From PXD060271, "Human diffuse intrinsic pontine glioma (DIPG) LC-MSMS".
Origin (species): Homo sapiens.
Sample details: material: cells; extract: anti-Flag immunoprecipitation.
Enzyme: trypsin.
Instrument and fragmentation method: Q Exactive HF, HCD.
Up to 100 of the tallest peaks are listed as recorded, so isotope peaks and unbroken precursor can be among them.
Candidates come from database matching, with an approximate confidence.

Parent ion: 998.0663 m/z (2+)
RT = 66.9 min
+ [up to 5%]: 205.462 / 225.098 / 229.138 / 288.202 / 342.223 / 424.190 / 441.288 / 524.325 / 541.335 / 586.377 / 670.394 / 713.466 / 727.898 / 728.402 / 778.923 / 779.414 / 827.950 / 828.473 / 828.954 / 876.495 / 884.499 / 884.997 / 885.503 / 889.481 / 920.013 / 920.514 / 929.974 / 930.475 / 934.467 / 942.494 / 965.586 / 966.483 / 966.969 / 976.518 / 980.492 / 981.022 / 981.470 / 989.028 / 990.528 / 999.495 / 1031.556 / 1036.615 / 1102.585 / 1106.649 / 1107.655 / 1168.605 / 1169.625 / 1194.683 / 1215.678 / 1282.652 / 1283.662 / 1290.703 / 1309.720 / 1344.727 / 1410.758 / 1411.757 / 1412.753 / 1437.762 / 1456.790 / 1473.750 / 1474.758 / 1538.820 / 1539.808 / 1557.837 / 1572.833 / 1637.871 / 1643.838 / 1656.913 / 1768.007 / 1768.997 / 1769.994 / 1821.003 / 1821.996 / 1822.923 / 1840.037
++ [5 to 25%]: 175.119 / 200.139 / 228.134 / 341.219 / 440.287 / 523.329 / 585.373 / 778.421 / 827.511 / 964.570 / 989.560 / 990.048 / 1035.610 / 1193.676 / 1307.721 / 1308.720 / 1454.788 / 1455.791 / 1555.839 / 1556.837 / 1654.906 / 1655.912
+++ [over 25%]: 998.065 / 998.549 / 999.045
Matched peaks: 175.119 y1 +R | 288.202 y2 +I | 585.373 y5 +PSL | 713.466 y6 +K | 827.511 y7 +N | 964.570 y8 +H | 1035.610 y9 +A | 1106.649 y10 +A | 1193.676 y11 +S | 1307.721 y12 +N | 1454.788 y13 +F | 727.898 y13^2+ | 1555.839 y14 +T | 778.421 y14^2+ | 1654.906 y15 +V | 827.950 y15^2+ | 1768.007 y16 +L | 884.499 y16^2+ | 920.013 y17^2+ +A | 228.134 b2 +(+57.02)-VA | 341.219 b3 +L | 440.287 b4 +V | 541.335 b5 +T | 889.481 b8 +FNS | 1031.556 b10 +AA | 1168.605 b11 +H | 1282.652 b12 +N | 1410.758 b13 +K | 1821.003 b17 | 1290.703 y12-NH3 | 1437.762 y13-NH3 | 1538.820 y14-NH3 | 1637.871 y15-NH3 | 1821.996 y17-NH3 | 523.329 b5-H2O | 670.394 b6-H2O | 942.494 b9-H2O | 200.139 a2 | 989.560 precursor-NH3^2+ | 998.065 precursor^2+ | 229.138 b2 13C | 342.223 b3 13C | 441.288 b4 13C | 586.377 y5 13C | 728.402 y13^2+ 13C | 778.923 y14^2+ 13C | 884.997 y16^2+ 13C | 885.503 y16^2+ 13C2 | 920.514 y17^2+ 13C | 1036.615 y9 13C | 1107.655 y10 13C | 1194.683 y11 13C | 1283.662 b12 13C | 1308.720 y12 13C | 1309.720 y12 13C2 | 1411.757 b13 13C | 1412.753 b13 13C2 | 1455.791 y13 13C | 1456.790 y13 13C2 | 1556.837 y14 13C | 1557.837 y14 13C2 | 1655.912 y15 13C | 1656.913 y15 13C2 | 1768.997 y16 13C | 1769.994 y16 13C2
Top hit: (+57.02)-VALVTFNSAAHNKPSLIR
Probability: 85%
Chemical formula: C89H147N27O25; Calculated monoisotopic mass: 1994.1061 Da; Precursor error: +6.0 ppm; Intensity explained: 65%; Backbone bonds with an ion: 15 of 17; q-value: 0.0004; Protein: Cullin-associated NEDD8-dissociated protein 1 (CAND1, Q86VP6); Order not fixed by the main ion series: P14-L16